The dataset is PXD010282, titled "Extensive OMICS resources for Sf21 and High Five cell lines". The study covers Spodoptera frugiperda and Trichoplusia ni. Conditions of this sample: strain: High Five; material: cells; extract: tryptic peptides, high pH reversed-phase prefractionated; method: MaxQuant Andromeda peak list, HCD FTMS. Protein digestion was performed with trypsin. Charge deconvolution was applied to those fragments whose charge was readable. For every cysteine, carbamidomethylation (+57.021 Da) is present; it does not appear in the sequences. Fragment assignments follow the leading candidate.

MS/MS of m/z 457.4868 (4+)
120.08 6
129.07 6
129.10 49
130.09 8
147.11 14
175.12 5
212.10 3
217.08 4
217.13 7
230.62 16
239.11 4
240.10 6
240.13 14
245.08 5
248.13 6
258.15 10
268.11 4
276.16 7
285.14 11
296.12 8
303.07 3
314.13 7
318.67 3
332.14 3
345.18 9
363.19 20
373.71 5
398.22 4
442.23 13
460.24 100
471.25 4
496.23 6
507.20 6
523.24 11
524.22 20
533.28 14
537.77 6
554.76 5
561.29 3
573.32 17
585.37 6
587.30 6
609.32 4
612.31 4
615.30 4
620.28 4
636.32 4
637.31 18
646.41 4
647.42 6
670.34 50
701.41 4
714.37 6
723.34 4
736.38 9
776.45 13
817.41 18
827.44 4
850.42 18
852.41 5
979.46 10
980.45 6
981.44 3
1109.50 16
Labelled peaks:
| m/z | ion |
|---|---|
| 147.11 | y1 +K |
| 276.16 | y2 +E |
| 363.19 | y3 +S |
| 460.24 | y4 +P |
| 230.62 | y4(2+) |
| 573.32 | y5 +I |
| 701.41 | y6 +K |
| 537.77 | y9(2+) +DEE |
| 587.30 | y10(2+) +V |
| 129.10 | y1-H2O |
| 130.09 | y1-NH3 |
| 258.15 | y2-H2O |
| 345.18 | y3-H2O |
| 442.23 | y4-H2O |
| 471.25 | y8-H2O(2+) |
| 239.11 | b2-H2O |
| 240.10 | b2-NH3 |
| 523.24 | b4-H2O |
| 524.22 | b4-NH3 |
| 636.32 | b5-H2O |
| 637.31 | b5-NH3 |
| 318.67 | b5-H2O(2+) |
| 736.38 | b6-NH3 |
| 850.42 | b7-H2O |
| 979.46 | b8-H2O |
| 980.45 | b8-NH3 |
| 1109.50 | b9-NH3 |
| 554.76 | b9-H2O(2+) |
| 217.08 | SE internal |
| 245.08 | DE internal |
| 285.14 | FH internal |
| 296.12 | PSE-H2O internal |
| 314.13 | PSE internal |
| 398.22 | FHL internal |
| 120.08 | immonium F |
Leading candidate: QQFHLVDEEKIPSEK (confidence 0.99)
Calculated mass: 1825.9210 Da | Error: -1.6 ppm | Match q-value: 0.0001 | Observed mass: 1825.918 Da | Order not fixed by the main ion series: Q1-L5, D7-E9